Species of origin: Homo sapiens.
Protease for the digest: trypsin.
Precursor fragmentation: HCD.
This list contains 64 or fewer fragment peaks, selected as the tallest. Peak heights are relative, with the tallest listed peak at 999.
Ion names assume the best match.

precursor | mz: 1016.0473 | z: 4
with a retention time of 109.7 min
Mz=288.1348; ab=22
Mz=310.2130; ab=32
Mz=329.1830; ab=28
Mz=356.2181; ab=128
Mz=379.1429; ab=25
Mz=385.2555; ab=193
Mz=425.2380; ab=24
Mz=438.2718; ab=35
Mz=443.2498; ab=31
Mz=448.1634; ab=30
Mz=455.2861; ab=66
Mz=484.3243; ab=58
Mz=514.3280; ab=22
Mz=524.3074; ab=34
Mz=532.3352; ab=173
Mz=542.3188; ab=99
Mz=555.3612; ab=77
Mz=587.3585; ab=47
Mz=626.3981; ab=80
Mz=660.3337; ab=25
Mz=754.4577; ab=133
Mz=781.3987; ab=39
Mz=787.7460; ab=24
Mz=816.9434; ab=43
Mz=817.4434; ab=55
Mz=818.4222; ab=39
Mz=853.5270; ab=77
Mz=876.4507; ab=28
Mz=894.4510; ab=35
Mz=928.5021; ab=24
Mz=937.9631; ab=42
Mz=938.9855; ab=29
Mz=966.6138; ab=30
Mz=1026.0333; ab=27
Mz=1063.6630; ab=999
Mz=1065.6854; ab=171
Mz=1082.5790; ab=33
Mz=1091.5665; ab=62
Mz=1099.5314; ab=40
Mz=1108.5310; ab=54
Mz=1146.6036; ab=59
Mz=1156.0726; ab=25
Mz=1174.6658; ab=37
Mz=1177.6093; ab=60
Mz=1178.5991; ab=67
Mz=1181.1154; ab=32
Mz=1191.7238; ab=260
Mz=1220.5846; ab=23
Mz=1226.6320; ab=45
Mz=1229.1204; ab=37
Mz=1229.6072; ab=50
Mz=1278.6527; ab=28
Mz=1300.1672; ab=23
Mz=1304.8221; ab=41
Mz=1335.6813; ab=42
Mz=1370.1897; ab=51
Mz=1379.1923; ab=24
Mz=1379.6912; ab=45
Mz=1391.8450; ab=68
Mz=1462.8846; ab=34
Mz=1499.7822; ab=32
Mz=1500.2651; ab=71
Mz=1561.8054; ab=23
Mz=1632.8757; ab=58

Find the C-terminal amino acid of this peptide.
R, arginine.

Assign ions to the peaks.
{"385.2555": "y3 +LPR", "484.3243": "y4 +V", "555.3612": "y5 +A", "626.3981": "y6 +A", "754.4577": "y7 +Q", "853.5270": "y8 +V", "966.6138": "y9 +L", "1063.6630": "y10 +P", "532.3352": "y10^2+", "1191.7238": "y11 +Q", "1391.8450": "y13 +SL", "1462.8846": "y14 +A", "356.2181": "b3 +LLE", "455.2861": "b4 +V", "542.3188": "b5 +S", "1632.8757": "b15", "816.9434": "b15^2+", "1026.0333": "b19^2+", "1082.5790": "b20^2+ +L", "1146.6036": "b21^2+ +Q", "1226.6320": "b22^2+ +C[Carbamidomethyl]", "1300.1672": "b23^2+ +F", "1335.6813": "b24^2+ +A", "1379.1923": "b25^2+ +S", "524.3074": "b5-H2O", "1370.1897": "b25-H2O^2+", "514.3280": "a5", "310.2130": "int PLV", "329.1830": "int SLQ", "379.1429": "int C[Carbamidomethyl]FA", "438.2718": "int QPLV", "660.3337": "int PFSSLQ", "817.4434": "b15^2+ isotope", "1379.6912": "b25^2+ isotope"}

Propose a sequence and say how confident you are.
LLEVSPGPQLAQHVYPFSSLQC[Carbamidomethyl]FASLQPLVQAAVLPR
P(correct): 99%
Next best: none in contention